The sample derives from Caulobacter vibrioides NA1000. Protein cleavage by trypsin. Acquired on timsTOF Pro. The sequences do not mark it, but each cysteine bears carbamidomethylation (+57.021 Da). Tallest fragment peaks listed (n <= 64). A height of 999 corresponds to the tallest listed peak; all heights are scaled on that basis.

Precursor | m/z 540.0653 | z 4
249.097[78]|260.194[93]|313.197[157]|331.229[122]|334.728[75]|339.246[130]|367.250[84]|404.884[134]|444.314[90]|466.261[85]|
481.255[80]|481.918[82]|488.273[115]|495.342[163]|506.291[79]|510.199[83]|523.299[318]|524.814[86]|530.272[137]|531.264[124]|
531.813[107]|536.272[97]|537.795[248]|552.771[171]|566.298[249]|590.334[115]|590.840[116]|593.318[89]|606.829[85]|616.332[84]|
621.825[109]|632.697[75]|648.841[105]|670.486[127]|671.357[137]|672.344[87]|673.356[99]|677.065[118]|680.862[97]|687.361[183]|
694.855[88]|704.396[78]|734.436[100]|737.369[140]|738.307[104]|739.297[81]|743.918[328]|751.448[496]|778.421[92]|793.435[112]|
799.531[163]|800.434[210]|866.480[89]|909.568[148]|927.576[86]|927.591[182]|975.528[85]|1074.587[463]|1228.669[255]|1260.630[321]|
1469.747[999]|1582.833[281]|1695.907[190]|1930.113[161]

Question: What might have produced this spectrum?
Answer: QVGVRPLIDDHQEILLALK
How sure: very high

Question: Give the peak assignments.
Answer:
m/z 260.194: y2
m/z 313.197: GVR internal
m/z 331.229: y3
m/z 444.314: y4
m/z 523.299: b5-NH3
m/z 590.334: y10²⁺
m/z 590.840: y10²⁺ isotope
m/z 606.829: b11-H2O²⁺
m/z 670.486: y6
m/z 671.357: b12-NH3²⁺
m/z 677.065: y18³⁺
m/z 704.396: y12²⁺
m/z 799.531: y7
m/z 909.568: y8-H2O
m/z 927.591: y8
m/z 1469.747: b13-H2O
m/z 1582.833: b14-H2O
m/z 1695.907: b15-H2O
m/z 1930.113: y17

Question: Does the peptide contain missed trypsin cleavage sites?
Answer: The peptide contains none.

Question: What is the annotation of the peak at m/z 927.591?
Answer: The annotation at m/z 927.591 is y8, which stands for the last 8 residues (QEILLALK), charge 1+.

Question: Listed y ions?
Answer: y2, y3, y4, y6, y7, y8, y10, y12, y17 and y18.